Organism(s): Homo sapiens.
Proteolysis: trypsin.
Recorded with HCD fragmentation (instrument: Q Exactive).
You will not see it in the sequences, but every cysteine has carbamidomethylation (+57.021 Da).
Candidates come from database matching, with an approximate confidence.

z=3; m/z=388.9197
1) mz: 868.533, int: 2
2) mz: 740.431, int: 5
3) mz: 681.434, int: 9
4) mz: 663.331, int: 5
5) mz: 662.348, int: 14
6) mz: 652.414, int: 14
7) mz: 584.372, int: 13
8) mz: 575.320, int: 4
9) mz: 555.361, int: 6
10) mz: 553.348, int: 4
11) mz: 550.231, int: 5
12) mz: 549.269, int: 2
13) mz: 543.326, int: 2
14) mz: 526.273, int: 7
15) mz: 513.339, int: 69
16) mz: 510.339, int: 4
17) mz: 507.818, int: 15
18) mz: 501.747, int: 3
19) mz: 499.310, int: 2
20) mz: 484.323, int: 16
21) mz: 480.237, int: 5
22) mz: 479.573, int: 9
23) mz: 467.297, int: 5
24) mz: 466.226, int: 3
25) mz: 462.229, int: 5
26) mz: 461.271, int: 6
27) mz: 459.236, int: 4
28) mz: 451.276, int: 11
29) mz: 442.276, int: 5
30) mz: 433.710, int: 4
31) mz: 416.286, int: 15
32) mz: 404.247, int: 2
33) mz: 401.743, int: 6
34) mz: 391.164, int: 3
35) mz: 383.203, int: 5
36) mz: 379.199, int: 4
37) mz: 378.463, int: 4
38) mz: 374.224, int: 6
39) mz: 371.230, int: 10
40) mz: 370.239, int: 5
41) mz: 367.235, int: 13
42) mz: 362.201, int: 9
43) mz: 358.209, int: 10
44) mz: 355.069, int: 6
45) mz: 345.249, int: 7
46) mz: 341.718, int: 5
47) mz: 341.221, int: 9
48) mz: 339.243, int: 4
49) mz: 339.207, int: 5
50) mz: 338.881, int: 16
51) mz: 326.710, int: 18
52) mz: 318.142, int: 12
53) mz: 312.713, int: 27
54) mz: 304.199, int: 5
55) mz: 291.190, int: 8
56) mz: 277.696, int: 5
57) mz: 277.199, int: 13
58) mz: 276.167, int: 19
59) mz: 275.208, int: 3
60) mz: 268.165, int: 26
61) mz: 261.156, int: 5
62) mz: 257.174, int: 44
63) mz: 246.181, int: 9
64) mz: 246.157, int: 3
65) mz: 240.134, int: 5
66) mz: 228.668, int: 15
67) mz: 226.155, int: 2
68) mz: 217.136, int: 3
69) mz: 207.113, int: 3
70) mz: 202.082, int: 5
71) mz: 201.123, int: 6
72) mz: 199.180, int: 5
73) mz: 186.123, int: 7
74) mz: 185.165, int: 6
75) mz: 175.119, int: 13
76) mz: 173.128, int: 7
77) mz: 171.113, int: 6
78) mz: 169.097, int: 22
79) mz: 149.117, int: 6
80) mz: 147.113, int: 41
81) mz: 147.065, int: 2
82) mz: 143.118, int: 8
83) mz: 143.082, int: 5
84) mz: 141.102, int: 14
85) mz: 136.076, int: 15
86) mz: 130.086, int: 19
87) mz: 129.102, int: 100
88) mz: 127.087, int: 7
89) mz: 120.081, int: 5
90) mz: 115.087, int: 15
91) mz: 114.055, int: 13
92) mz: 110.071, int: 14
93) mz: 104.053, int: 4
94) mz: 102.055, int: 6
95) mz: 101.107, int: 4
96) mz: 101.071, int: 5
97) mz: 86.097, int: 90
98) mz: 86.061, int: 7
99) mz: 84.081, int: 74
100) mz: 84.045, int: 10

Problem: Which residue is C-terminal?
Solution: Lysine (K)

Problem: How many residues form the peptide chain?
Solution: Peptide length = 12 residues.

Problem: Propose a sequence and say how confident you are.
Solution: GKKVAPAPAVVK, very high

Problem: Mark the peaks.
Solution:
- 84.081: Imm-K-17
- 101.107: Imm-K
- 129.102: y1-18
- 130.086: y1-17
- 147.113: y1
- 169.097: b2-17
- 173.128: y3^2
- 186.123: b2
- 240.134: internal APA
- 246.181: y2
- 257.174: y5^2
- 268.165: internal VAP
- 291.190: b6^2
- 326.710: b7^2
- 341.221: y7^2
- 345.249: y3
- 367.235: internal PAVV
- 416.286: y4
- 467.297: b5-17
- 484.323: b5
- 513.339: y5
- 584.372: y6
- 652.414: b7
- 681.434: y7